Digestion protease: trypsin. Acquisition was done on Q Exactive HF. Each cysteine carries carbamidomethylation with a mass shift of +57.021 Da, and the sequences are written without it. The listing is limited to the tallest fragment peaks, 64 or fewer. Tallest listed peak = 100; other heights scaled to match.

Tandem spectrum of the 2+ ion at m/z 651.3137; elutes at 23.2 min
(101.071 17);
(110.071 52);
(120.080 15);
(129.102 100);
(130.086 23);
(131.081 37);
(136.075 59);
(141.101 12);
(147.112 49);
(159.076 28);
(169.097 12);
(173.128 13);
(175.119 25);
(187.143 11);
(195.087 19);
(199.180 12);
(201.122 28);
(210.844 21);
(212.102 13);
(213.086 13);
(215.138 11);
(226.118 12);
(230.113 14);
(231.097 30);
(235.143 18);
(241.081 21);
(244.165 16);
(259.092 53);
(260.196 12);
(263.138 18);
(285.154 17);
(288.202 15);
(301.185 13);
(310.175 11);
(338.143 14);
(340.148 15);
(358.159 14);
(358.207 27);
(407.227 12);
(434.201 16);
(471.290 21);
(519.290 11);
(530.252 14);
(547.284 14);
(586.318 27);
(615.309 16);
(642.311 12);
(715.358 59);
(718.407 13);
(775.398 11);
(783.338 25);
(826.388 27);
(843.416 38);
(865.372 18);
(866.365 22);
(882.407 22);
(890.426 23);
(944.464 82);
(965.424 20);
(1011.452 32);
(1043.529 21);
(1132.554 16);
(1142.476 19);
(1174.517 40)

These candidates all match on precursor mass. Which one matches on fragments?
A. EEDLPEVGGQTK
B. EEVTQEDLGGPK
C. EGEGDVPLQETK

B = EEVTQEDLGGPK.

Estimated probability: 0.99
Interpreted peaks: 147.112 = y1, 244.165 = y2, 301.185 = y3, 358.207 = y4, 471.290 = y5, 586.318 = y6, 715.358 = y7, 843.416 = y8, 944.464 = y9, 1043.529 = y10, 259.092 = b2, 358.159 = b3, 129.102 = y1-H2O, 130.086 = y1-NH3, 826.388 = y8-NH3, 241.081 = b2-H2O, 340.148 = b3-H2O, 231.097 = a2, 642.311 = parent-H2O++, 212.102 = int GGP, 101.071 = imm. Q